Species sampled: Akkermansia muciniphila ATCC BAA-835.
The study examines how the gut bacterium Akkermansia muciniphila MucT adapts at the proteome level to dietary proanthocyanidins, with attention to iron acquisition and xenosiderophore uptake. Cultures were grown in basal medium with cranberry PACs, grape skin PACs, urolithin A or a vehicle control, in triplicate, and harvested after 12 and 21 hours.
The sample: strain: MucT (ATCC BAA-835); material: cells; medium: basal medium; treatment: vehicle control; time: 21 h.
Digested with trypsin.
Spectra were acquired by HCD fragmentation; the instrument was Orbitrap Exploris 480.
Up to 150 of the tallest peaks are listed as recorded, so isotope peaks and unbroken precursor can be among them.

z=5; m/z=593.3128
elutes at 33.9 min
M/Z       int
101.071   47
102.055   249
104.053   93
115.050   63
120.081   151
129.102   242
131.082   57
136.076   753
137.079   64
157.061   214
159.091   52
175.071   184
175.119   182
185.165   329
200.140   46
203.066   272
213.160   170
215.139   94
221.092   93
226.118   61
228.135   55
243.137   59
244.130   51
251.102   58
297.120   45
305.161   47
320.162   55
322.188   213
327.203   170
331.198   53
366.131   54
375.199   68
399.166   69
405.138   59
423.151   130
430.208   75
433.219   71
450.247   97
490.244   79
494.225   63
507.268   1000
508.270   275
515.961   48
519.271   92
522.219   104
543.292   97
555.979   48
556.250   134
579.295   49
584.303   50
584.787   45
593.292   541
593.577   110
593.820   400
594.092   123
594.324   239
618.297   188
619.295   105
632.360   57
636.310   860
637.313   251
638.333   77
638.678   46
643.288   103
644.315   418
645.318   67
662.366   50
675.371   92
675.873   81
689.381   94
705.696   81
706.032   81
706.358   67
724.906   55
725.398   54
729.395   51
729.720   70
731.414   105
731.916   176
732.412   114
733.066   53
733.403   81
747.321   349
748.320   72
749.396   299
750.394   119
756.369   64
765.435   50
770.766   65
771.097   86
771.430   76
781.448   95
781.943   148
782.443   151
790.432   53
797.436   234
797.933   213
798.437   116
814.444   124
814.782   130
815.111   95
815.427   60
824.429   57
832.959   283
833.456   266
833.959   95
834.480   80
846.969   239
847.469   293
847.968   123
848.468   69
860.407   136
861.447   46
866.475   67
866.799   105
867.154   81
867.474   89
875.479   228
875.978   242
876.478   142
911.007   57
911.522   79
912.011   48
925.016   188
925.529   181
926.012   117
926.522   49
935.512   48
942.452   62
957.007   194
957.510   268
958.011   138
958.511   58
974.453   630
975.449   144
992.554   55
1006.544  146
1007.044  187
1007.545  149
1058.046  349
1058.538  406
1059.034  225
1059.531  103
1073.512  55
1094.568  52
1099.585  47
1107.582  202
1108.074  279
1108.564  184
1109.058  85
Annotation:
* 507.268 = y(4)
* 636.310 = y(5)
* 136.076 = immonium Y
* 1058.046 = b(18)^2+
* 749.396 = y(6)
* 847.469 = y(21)^3+
* 508.270 = y(4) isotope
* 203.066 = b(2)
* 637.313 = y(5) isotope
* 102.055 = immonium E
* 322.188 = y(2)
* 1107.582 = b(19)^2+
* 618.297 = y(5)-18
* 175.071 = a(2)
* 175.119 = y(1)
* 120.081 = immonium F
* 814.782 = y(20)^3+ isotope
* 423.151 = b(4)
* 814.444 = y(20)^3+
* 750.394 = y(6) isotope
* 619.295 = y(5)-18 isotope
* 522.219 = b(5)
* 450.247 = y(3)
* 815.111 = y(20)^3+ 2nd isotope
* 215.139 = int(LE-28)
* 221.092 = int(YG)
* 104.053 = immonium M
* 771.097 = y(19)^3+ isotope
* 706.032 = b(18)^3+ isotope
* 705.696 = b(18)^3+
* 733.403 = y(18)^3+ isotope
* 490.244 = y(4)-17
* 771.430 = y(19)^3+ 2nd isotope
* 433.219 = y(3)-17
* 375.199 = y(6)^2+
* 866.475 = y(22)^3+
* 770.766 = y(19)^3+
* 137.079 = immonium Y isotope
* 494.225 = a(5)
* 243.137 = int(LE)
* 405.138 = b(4)-18
* 320.162 = int(YGV)
* 366.131 = b(3)
* 733.066 = y(18)^3+
* 305.161 = y(2)-17
* 101.071 = immonium Q
Proposed sequence: SDYGVMLAEKQKLRFQYGVLEGQFR
Match confidence: 99%
Monoisotopic mass: 2961.5171 Da | Intensity explained: 37% | Cleavages seen: 13 of 24 | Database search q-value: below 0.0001 | Protein match: Small ribosomal subunit protein uS4 (rpsD, B2UNG3) | Measured neutral mass: 2961.528 Da | Order not shown by the fragments: S1-D2, A8-G18
Likely interfering peptide: IVNLCPWEGR (2+, m/z 593.81): b(2) 213.160, b(3) 327.203, y(5) 644.315, y(6) 747.321, y(7) 860.407, y(8) 974.453